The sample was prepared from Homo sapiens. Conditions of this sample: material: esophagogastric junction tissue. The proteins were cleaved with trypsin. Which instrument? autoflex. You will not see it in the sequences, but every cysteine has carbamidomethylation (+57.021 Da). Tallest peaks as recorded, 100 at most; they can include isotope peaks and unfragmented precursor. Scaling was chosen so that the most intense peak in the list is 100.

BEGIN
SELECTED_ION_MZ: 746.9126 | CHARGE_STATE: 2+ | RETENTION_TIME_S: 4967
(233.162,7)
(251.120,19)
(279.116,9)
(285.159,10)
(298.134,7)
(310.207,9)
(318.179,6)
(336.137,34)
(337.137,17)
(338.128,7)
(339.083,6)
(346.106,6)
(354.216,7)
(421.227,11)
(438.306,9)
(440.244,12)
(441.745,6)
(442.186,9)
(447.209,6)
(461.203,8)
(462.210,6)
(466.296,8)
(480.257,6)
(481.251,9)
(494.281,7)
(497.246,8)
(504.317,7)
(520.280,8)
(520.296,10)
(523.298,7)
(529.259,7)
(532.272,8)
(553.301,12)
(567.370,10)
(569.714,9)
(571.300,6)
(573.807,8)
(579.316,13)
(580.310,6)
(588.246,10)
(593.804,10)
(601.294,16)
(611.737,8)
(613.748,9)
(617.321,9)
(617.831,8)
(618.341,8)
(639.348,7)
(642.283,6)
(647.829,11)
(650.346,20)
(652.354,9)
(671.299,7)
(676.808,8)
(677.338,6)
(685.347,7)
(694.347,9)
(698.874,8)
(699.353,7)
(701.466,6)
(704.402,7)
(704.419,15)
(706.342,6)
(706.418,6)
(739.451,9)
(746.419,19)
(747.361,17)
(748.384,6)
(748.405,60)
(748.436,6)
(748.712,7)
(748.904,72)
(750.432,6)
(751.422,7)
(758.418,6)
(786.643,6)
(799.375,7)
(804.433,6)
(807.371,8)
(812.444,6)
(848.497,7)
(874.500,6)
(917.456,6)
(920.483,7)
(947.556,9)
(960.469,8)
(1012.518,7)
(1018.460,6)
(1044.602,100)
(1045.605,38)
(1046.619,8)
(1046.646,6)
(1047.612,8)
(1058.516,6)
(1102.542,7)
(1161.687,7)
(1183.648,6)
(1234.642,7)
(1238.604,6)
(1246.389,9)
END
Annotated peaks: 579.32 (y5), 650.35 (y6 +A), 848.50 (y8 +VV), 947.56 (y9 +V), 1044.60 (y10 +P), 279.12 (b2 +MF), 336.14 (b3 +G), 251.12 (a2), 318.18 (int. FGI), 337.14 (b3 isotope), 1045.61 (y10 isotope)
ID: MFGIPVVVAVN[Deamidated]AFK
Certainty: 0.90
Elemental formula: C72H113N15O17S; Calculated monoisotopic mass: 1491.8160 Da; Explained intensity: 25%; Bonds covered: 7 of 13; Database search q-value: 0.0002; Stretches of unproven order: M1-F2, V10-K14